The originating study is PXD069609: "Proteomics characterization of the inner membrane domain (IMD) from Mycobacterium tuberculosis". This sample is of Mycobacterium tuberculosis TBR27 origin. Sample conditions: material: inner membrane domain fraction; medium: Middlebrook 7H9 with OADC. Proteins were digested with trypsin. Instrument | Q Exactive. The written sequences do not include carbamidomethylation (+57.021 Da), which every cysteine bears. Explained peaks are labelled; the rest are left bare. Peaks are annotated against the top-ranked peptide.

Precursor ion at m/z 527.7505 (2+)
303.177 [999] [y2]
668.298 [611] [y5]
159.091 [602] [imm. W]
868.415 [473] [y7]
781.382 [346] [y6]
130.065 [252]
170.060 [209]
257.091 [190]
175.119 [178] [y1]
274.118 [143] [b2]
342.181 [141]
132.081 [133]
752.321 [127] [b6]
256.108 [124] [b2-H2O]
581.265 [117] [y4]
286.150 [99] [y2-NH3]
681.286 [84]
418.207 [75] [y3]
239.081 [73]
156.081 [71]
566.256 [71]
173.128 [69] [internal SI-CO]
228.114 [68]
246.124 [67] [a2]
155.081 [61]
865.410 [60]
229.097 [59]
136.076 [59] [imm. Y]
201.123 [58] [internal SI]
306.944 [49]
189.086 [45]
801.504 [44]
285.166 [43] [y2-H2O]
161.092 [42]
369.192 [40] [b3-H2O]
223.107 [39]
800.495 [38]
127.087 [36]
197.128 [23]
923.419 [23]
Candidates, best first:
1. WSISYDQR (near certain)
PTMs: none
Elemental formula: C47H67N13O15
Calculated monoisotopic mass: 1053.4880 Da
Intensity explained: 70%
Bonds covered: 7 of 7
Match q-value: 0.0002
Order taken from the database: none